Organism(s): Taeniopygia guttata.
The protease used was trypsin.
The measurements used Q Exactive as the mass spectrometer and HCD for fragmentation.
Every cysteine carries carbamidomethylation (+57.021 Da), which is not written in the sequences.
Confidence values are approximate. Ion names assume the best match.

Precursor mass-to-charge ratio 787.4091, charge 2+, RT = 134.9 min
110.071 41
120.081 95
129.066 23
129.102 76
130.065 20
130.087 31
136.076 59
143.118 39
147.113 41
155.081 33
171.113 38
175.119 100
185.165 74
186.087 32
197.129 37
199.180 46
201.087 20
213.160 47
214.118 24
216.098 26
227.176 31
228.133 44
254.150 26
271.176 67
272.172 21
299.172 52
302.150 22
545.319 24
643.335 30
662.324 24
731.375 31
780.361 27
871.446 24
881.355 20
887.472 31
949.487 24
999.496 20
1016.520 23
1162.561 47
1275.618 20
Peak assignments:
175.119 → y1+ +R
272.172 → y2+ +P
643.335 → y5+ +HYA
871.446 → y7+ +LD
999.496 → y8+ +Q
1162.561 → y9+ +Y
129.066 → b2+ +AG
186.087 → b3+ +G
299.172 → b4+ +L
271.176 → a4+
110.071 → imm(H)
136.076 → imm(Y)
Top hit: AGGLIYQLDHYAPR (high)
Molecular formula: C72H108N20O20
Calculated monoisotopic mass: 1572.8049 Da
Precursor mass error: -0.8 ppm
Share of listed intensity explained: 34%
From protein: Trafficking protein particle complex subunit (TRAPPC4, H0YP37)
Location: 12-25
Species: Taeniopygia guttata
Measured neutral mass: 1572.804 Da
Stretches of unproven order: A1-G2, L8-D9, H10-A12
Looks chimeric with: LGGAEEEVGADALWR (2+, m/z 786.88): b2+ 171.113, b3+ 228.133, y4+ 545.319, y8+ 887.472, y9+ 1016.520